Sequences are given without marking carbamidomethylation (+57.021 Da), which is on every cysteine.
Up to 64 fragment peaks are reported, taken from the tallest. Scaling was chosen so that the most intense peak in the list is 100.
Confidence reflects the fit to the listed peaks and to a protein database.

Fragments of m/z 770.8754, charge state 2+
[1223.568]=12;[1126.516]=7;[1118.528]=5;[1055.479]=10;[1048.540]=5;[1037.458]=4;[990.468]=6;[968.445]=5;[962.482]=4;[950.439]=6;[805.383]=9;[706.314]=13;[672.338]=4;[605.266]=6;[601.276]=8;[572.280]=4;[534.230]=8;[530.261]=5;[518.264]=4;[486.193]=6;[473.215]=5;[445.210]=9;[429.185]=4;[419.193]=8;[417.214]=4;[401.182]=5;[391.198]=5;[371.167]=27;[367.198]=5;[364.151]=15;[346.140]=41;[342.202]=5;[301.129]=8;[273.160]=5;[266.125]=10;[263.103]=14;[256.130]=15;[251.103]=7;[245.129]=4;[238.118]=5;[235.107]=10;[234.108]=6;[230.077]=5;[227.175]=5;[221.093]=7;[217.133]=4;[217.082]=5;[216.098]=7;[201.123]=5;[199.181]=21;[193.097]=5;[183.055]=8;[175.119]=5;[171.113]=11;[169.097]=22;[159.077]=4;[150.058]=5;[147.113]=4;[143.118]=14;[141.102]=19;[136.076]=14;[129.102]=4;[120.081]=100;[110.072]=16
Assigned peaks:
- 110.07: imm(H)
- 120.08: imm(F)
- 136.08: imm(Y)
- 141.10: PA-CO internal
- 143.12: a2
- 159.08: AS internal
- 169.10: PA internal
- 171.11: b2
- 201.12: VT internal
- 216.10: y2-H2O
- 217.08: y2-NH3
- 217.13: FP-CO internal
- 234.11: y2
- 235.11: AY internal
- 238.12: PAS-H2O internal
- 245.13: FP internal
- 251.10: SY internal
- 256.13: PAS internal
- 266.13: HQ internal
- 301.13: YH internal
- 371.17: y3
- 419.19: PASY internal
- 429.19: YHQ internal
- 473.22: TAYH internal
- 518.26: PASYV internal
- 534.23: y4
- 605.27: y5
- 706.31: y6
- 805.38: y7
- 950.44: y8-H2O
- 968.45: y8
- 1037.46: y9-H2O
- 1055.48: y9
- 1126.52: y10
- 1223.57: y11
Ranked matches:
  GLFPASYVTAYHQS, probability 99%
Modifications: none
Elemental formula: C72H101N17O21
Calculated monoisotopic mass: 1539.7358 Da
Intensity explained: 65%
Backbone bonds with an ion: 11 of 13
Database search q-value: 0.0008
Organism: Spodoptera frugiperda
Precursor neutral mass: 1539.736 Da

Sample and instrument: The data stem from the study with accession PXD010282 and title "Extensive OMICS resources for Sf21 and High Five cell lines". Organisms in this study: Spodoptera frugiperda and Trichoplusia ni. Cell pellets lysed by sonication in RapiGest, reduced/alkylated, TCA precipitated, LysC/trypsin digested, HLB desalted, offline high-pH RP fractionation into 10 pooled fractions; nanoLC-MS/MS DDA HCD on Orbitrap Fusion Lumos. Sample details: strain: Sf21; material: cells; extract: tryptic peptides, high pH reversed-phase prefractionated; method: MaxQuant Andromeda peak list, HCD FTMS. Proteins were cut into peptides with trypsin. The peak lists were processed by MaxQuant, which moves fragments of known charge to their 1+ m/z.